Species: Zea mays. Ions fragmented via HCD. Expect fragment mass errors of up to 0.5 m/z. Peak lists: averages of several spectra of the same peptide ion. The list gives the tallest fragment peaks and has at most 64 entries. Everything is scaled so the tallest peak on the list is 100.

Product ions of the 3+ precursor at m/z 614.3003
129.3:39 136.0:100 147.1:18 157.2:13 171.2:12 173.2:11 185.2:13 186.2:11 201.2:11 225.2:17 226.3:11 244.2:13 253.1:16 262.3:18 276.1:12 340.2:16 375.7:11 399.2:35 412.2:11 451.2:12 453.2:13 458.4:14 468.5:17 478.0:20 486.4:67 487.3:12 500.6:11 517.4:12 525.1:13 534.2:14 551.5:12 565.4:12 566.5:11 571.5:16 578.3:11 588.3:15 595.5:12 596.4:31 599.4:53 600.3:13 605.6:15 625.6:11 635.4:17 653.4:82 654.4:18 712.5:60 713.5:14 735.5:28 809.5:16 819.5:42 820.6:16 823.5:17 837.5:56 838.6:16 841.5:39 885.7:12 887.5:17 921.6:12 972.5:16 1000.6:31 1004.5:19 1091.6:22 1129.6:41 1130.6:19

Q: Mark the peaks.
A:
  129.3 y(1)-H2O
  136.0 imm Y
  147.1 y(1)
  225.2 b(3)++
  262.3 y(2)
  375.7 b(6)++
  399.2 y(3)
  486.4 y(4)
  487.3 y(4) isotope
  565.4 b(9)++
  596.4 b(4)
  599.4 y(5)
  600.3 y(5) isotope
  635.4 b(5)-H2O
  653.4 b(5)
  654.4 b(5) isotope
  712.5 y(6)
  713.5 y(6) isotope
  819.5 b(7)-H2O
  820.6 b(7)-H2O isotope
  823.5 y(7)-H2O
  837.5 b(7)
  838.6 b(7) isotope
  841.5 y(7)
  1000.6 b(8)
  1004.5 y(8)
  1091.6 y(9)
  1129.6 b(9)
  1130.6 b(9) isotope

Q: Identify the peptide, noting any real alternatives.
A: ERYFGPSYELLSHDK (confident)

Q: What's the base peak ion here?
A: For m/z 136.0, the assignment is imm Y: the immonium ion of tyrosine.

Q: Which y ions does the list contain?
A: y1, y2, y3, y4, y5, y6, y7, y8 and y9.